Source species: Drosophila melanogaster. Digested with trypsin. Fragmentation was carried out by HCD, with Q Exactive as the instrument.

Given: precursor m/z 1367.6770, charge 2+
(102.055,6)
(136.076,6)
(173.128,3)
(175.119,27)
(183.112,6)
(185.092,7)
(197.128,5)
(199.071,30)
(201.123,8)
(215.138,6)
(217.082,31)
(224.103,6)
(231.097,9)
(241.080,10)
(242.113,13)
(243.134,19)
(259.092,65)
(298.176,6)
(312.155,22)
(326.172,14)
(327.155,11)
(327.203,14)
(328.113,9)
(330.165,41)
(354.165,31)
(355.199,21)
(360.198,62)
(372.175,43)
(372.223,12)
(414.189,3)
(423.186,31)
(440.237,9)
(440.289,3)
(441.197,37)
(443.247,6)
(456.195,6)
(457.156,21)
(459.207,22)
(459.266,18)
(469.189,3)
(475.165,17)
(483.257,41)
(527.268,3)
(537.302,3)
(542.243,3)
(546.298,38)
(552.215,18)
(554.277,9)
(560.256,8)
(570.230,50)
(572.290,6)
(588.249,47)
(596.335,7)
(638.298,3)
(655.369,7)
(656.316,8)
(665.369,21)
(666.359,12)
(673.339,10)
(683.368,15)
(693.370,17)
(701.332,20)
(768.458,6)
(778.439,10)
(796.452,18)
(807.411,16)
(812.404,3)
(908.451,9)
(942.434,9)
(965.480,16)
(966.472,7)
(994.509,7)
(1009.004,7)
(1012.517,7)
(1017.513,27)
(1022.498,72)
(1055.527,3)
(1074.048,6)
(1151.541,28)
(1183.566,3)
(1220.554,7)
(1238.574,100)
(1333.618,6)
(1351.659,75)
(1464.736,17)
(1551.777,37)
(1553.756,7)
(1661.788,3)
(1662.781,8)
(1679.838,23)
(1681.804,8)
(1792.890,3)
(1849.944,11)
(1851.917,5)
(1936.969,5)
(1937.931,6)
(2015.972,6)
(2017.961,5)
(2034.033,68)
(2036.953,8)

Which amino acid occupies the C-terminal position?
Arginine [R].

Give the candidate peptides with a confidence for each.
EEISELPSGLQSIISEGGTNFSVGQR
Match probability: 99%

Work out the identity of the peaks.
a1 102.055; int(IS-28) 173.128; y1 175.119; int(IS-18) 183.112; int(PS) 185.092; int(SE-18) 199.071; int(IS) 201.123; int(EI-28) 215.138; int(SE) 217.082; int(PSG-18) 224.103; a2 231.097; b2-18 241.080; int(PSG) 242.113; int(EI) 243.134; b2 259.092; int(LPS) 298.176; int(EIS-18) 312.155; int(EIS) 330.165; b3-18 354.165; int(LPSG) 355.199; y3 360.198; b3 372.175; b4-18 441.197; int(ISEL) 443.247; b4 459.207; y4 459.266; int(PSGLQ) 483.257; y5 546.298; a5 560.256; b5 588.249; a6 673.339; y6 693.370; b6 701.332; y7 807.411; y8 908.451; b9 942.434; y9 965.480; y20-17(2+) 1009.004; y20(2+) 1017.513; y10 1022.498; b10 1055.527; y21(2+) 1074.048; y11 1151.541; b11 1183.566; y12-18 1220.554; y12 1238.574; y13 1351.659; y14 1464.736; y15 1551.777; y16-17 1662.781; y16 1679.838; y17 1792.890; y18 1849.944; y19 1936.969; y20 2034.033

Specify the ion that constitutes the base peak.
Ion y12 is the peak at m/z 1238.574: the last 12 residues (SEGGTNFSVGQR), charge 1+.

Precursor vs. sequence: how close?
The mass error is -2.3 ppm, as the calculated m/z is 1367.6801.